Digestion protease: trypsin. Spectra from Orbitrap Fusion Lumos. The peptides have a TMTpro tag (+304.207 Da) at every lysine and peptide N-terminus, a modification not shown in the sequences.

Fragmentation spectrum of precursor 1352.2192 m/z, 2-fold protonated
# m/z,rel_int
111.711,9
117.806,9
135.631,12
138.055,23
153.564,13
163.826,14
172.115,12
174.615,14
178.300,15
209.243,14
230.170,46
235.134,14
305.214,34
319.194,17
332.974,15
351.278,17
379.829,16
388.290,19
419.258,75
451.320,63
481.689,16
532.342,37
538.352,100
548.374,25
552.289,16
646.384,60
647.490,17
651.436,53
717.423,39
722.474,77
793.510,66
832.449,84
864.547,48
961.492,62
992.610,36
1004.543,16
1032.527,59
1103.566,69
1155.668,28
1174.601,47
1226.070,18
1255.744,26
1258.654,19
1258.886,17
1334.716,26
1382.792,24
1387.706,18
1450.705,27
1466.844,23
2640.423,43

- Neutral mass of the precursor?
  (m/z − 1.00728) × 2 = 2702.424 Da.

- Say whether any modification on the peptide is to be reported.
  Yes. To be listed: oxidation on M10.

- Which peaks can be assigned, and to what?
  451.320 = y1, 538.352 = y2, 651.436 = y3, 722.474 = y4, 793.510 = y5, 864.547 = y6, 992.610 = y7, 1155.668 = y8, 1382.792 = y11, 419.258 = b1, 532.342 = b2, 646.384 = b3, 717.423 = b4, 832.449 = b5, 961.492 = b6, 1032.527 = b7, 1103.566 = b8, 1174.601 = b9, 305.214 = intact tag

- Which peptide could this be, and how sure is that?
  NINADEAAAM(ox)GAVYQAAALSK
Probability correct: 0.99

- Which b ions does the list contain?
  b1, b2, b3, b4, b5, b6, b7, b8 and b9.

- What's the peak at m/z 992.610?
  m/z 992.610 is identified as y7, representing the last 7 residues (QAAALSK), charge 1+.

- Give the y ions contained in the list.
  y1, y2, y3, y4, y5, y6, y7, y8 and y11.